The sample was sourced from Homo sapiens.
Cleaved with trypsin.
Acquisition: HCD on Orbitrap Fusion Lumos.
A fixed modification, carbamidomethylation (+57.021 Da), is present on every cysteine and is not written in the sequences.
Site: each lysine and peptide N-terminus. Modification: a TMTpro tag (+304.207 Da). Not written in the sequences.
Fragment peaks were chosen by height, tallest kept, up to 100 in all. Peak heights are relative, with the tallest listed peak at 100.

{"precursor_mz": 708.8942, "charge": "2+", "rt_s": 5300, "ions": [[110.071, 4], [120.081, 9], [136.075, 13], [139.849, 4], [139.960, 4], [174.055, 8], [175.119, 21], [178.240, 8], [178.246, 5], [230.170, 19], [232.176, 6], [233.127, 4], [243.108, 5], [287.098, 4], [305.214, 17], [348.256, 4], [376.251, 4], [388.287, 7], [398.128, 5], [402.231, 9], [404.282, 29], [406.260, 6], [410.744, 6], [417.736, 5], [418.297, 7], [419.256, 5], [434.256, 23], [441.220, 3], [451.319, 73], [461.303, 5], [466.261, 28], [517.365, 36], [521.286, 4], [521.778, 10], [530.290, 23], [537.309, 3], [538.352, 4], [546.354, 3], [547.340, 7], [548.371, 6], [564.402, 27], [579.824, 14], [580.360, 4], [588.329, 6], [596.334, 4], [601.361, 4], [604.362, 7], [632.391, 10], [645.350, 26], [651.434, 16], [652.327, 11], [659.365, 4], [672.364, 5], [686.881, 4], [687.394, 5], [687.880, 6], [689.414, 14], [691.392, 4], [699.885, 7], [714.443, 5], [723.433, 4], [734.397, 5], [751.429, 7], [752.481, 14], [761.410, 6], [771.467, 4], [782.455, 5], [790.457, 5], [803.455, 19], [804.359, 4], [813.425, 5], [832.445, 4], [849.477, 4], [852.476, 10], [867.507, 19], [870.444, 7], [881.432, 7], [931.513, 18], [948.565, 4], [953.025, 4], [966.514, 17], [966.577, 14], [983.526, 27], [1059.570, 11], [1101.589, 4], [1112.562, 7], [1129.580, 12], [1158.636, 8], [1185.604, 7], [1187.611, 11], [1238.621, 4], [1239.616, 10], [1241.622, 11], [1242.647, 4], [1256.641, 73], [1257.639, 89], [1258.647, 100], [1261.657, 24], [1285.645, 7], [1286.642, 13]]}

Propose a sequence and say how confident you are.
ELGFTNYIR
Est. probability: 99%

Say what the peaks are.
{"120.08": "imm F", "136.08": "imm Y", "175.12": "y1+", "305.21": "tag ion", "406.26": "a1+", "434.26": "b1+", "547.34": "b2+", "604.36": "b3+", "699.89": "prec-H2O++", "723.43": "a4+", "751.43": "b4+", "813.43": "y6+", "852.48": "b5+", "870.44": "y7+", "966.51": "b6+", "983.53": "y8+", "1101.59": "a7+", "1112.56": "b7-NH3+", "1129.58": "b7+"}

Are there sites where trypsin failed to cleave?
No missed sites.

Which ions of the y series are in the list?
y1, y6, y7 and y8.